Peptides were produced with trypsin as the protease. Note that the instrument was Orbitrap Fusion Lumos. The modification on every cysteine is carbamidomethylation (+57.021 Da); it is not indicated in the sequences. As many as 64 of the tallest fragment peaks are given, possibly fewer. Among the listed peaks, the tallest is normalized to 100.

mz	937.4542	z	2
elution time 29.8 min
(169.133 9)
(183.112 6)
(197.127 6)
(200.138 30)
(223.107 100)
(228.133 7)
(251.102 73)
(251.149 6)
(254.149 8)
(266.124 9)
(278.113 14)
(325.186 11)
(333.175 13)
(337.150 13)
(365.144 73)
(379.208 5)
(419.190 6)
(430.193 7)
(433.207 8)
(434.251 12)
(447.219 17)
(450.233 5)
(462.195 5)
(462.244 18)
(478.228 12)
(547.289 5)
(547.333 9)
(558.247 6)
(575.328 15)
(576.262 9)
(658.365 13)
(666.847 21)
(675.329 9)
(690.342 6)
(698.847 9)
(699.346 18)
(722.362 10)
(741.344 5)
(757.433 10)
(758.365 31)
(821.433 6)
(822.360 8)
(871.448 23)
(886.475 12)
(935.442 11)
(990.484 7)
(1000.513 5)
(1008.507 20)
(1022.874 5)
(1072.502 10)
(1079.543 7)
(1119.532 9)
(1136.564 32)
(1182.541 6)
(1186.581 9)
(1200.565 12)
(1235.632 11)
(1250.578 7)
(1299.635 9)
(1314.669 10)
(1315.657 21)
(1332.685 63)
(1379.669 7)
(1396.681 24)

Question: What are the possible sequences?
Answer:
1) SYNLPVGAHLM(+15.99)VENGEK, probability 0.99

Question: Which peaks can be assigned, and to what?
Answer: a2 at 223.107, b3 at 365.144, b2 at 251.102, y13-CH4SO at 1332.685, y11-CH4SO at 1136.564, y7-CH4SO at 758.365, int. NL-CO at 200.138, y13 at 1396.681, y8-CH4SO at 871.448, y13-CH4SO(2+) at 666.847, y9-CH4SO at 1008.507, int. PVGAH at 462.244, y4 at 447.219, int. PVGAHL at 575.328, int. YN at 278.113, y3 at 333.175, a3 at 337.150, y11 at 1200.565, b4 at 478.228, y12-CH4SO at 1235.632, int. NLP at 325.186, y8 at 935.442, y9 at 1072.502, int. GAH at 266.124, int. PV-CO at 169.133, y13(2+) at 698.847, y5 at 576.262, y6 at 675.329, y12 at 1299.635, int. PVG at 254.149, y7 at 822.360, y4-NH3 at 430.193, y13-NH3 at 1379.669, int. NL at 228.133, y10-CH4SO at 1079.543, int. PV at 197.127, int. HL at 251.149, a4 at 450.233, int. GAHL at 379.208

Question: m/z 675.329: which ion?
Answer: m/z 675.329 is y6: the last 6 residues (VENGEK), charge 1+.

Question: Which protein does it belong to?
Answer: DNA-directed RNA polymerase subunit beta' (rpoC, A5FIJ4), residues 1105 to 1121.

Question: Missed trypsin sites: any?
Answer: It has none.